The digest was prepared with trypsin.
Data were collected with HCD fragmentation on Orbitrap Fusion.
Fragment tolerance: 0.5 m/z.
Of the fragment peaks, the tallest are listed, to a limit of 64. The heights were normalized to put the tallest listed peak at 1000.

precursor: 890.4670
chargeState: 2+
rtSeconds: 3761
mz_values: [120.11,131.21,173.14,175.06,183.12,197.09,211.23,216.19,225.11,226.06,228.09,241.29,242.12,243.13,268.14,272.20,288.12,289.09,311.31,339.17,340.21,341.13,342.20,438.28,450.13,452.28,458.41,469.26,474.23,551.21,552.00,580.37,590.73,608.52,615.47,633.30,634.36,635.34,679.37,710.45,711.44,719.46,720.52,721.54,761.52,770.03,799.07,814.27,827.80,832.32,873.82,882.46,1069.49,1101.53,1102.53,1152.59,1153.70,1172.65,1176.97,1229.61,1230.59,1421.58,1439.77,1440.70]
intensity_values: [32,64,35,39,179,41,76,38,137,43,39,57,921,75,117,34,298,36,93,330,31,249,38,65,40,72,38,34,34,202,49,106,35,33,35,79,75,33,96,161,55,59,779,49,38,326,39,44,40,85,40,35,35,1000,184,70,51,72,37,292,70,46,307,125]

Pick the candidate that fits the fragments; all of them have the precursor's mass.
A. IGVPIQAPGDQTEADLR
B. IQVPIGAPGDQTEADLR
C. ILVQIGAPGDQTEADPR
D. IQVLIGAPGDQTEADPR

IQVPIGAPGDQTEADLR, option B. Matched b and y ions per candidate: 9 for A, 17 for B, 3 for C and 8 for D.

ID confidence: 0.99
Peak annotations: 175.06 = y1+, 225.11 = b2-NH3+, 242.12 = b2+, 288.12 = y2+, 341.13 = b3+, 438.28 = b4+, 474.23 = y4+, 551.21 = b5+ or y10++, 580.37 = a6+, 608.52 = b6+, 615.47 = y12++, 679.37 = b7+, 720.52 = y14++, 770.03 = y15++, 814.27 = y7-H2O+, 832.32 = y7+, 1101.53 = y10+, 1102.53 = y10+ iso1, 1172.65 = y11+, 1229.61 = y12+, 1230.59 = y12+ iso1, 1421.58 = y14-H2O+, 1439.77 = y14+, 1440.70 = y14+ iso1